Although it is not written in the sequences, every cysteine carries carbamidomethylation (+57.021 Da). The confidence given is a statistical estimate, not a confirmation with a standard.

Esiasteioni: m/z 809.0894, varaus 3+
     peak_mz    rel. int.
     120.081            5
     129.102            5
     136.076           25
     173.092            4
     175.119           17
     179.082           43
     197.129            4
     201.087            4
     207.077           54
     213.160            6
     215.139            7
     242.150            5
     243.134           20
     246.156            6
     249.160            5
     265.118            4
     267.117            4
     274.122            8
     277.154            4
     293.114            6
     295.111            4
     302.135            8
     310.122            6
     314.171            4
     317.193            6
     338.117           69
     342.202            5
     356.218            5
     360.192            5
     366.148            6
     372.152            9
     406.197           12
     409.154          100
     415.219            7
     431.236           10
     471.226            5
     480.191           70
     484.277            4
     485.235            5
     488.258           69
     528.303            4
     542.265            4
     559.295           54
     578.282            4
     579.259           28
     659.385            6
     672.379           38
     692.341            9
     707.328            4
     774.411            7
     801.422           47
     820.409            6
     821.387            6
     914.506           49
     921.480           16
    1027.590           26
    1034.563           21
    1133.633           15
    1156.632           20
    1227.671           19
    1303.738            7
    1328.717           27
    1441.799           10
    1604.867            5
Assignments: 175.12 y1 +R | 246.16 y2 +A | 317.19 y3 +A | 431.24 y4 +N | 488.26 y5 +G | 559.30 y6 +A | 672.38 y7 +L | 801.42 y8 +E | 914.51 y9 +L | 1027.59 y10 +I | 1156.63 y11 +E | 1227.67 y12 +A | 1328.72 y13 +T | 1441.80 y14 +L | 1604.87 y15 +Y | 207.08 b1 +(+43.01)-Y | 338.12 b2 +M | 409.15 b3 +A | 480.19 b4 +A | 579.26 b5 +V | 692.34 b6 +L | 821.39 b7 +E | 542.27 y6-NH3 | 179.08 a1 | 310.12 a2 | 173.09 internal TA | 197.13 internal LT-H2O | 201.09 internal AE | 213.16 internal VL | 215.14 internal LT | 242.15 internal AAV | 243.13 internal LE | 249.16 internal YL-CO | 265.12 internal EY-CO | 274.12 internal MAA | 277.15 internal YL | 293.11 internal EY | 302.14 internal TAE | 314.17 internal AEI | 342.20 internal VLE | 356.22 internal EIL | 406.20 internal LEY | 415.22 internal LTAE | 136.08 imm(Y)
Assignment: (+43.01)-YMAAVLEYLTAEILELAGNAAR
Reliability: firm
Chemical formula: C108H173N27O34S
Precursor error: +4.3 ppm
Intensity explained: 87%
Backbone bonds with an ion: 21 of 21
Observed mass: 2424.246 Da
Residues whose order the peaks leave open: none

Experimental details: Species: Homo sapiens. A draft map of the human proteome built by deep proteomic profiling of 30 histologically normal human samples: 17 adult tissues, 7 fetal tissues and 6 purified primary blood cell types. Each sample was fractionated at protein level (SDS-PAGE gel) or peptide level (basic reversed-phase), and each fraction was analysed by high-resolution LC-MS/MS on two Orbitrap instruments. Conditions of this sample: clinical group: histologically normal; time: adult; material: natural killer cells; extract: basic reversed-phase peptide fractionation; method: basic reversed-phase fractionation, LTQ Orbitrap Elite; fraction: 19. The fragments were produced by HCD.